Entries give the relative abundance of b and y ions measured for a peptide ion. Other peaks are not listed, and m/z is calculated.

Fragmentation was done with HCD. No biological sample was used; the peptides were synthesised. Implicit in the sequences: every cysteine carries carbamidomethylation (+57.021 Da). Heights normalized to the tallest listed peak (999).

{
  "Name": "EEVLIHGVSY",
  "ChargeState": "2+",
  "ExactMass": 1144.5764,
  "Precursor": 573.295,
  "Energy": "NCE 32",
  "mz": [182.081, 259.092, 269.113, 358.161, 394.719, 444.253, 471.245, 562.262, 584.329, 675.346, 721.388, 778.409, 788.430, 877.478, 887.499, 964.510, 1016.541],
  "rel": [999, 419, 814, 119, 19, 13, 80, 495, 16, 251, 58, 131, 284, 91, 253, 34, 22],
  "ion": ["y1", "b2", "y2", "b3", "y7++", "y8++", "b4", "y5", "b5", "y6", "b6", "b7", "y7", "b8", "y8", "b9", "y9"]
}

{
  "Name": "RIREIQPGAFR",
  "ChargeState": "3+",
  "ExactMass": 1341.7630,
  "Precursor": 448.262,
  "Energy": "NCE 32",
  "mz": [175.119, 213.650, 270.192, 274.153, 278.172, 334.714, 393.224, 398.743, 447.269, 450.246, 475.780, 511.299, 547.299, 584.833, 593.838, 668.420, 675.357, 788.441],
  "rel": [999, 34, 17, 74, 85, 45, 24, 88, 23, 148, 98, 170, 476, 59, 128, 24, 22, 23],
  "ion": ["y1", "b3++", "b2", "y5++", "b4++", "b5++", "y3", "b6++", "b7++", "y4", "b8++", "b9++", "y5", "b10++", "y10++", "b5", "y6", "y7"]
}

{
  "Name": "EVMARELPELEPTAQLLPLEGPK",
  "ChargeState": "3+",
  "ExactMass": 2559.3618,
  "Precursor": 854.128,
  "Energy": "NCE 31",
  "mz": [147.113, 229.118, 244.166, 301.187, 430.230, 528.263, 584.805, 632.369, 640.366, 649.326, 716.340, 753.451, 829.424, 866.535, 904.467, 994.593, 1055.519, 1065.630, 1166.678, 1168.603, 1263.731, 1297.646],
  "rel": [61, 119, 54, 227, 88, 101, 40, 677, 999, 90, 45, 627, 464, 428, 70, 247, 431, 277, 143, 250, 420, 968],
  "ion": ["y1", "b2", "y2", "y3", "y4", "b9++", "b10++", "y12++", "y6", "b11++", "b6", "y7", "b7", "y8", "b16++", "y9", "b9", "y10", "y11", "b10", "y12", "b11"]
}